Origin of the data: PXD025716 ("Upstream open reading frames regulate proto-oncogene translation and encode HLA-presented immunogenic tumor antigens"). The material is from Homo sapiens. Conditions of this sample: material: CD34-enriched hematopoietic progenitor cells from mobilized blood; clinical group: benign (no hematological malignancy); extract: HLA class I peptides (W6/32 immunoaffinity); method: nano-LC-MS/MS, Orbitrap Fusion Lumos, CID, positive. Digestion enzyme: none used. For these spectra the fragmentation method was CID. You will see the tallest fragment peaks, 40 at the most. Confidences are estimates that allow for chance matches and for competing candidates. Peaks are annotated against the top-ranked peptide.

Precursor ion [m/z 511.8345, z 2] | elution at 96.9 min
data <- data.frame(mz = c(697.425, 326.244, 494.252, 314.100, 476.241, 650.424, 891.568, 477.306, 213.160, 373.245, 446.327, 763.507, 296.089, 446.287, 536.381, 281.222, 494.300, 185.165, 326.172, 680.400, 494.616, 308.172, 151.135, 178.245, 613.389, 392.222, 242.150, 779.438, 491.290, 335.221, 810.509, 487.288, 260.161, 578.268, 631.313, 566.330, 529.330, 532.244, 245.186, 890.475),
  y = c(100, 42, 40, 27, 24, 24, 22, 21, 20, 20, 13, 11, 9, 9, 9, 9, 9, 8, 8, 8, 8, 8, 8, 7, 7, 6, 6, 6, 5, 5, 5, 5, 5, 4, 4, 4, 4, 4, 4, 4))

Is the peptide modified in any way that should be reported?
No modifications to list.

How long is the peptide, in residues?
9 residues.

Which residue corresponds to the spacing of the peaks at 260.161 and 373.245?
With a residue mass of 113.084, leucine or isoleucine (L/I) matches the gap of 113.084.

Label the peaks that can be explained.
* 260.161 = y2
* 373.245 = y3
* 487.288 = y4
* 697.425 = y6
* 810.509 = y7
* 213.160 = b2
* 326.244 = b3
* 536.381 = b5
* 650.424 = b6
* 763.507 = b7
* 891.568 = b8
* 242.150 = y2-H2O
* 680.400 = y6-NH3
* 185.165 = a2
* 566.330 = int(PLNLQ)

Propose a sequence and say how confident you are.
1. VLLPLNLQL (confidence 0.99)

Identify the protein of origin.
Complement receptor type 1 (CR1, P17927), residues 1723 to 1731.

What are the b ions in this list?
b2, b3, b5, b6, b7 and b8.

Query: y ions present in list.
y2, y3, y4, y6 and y7.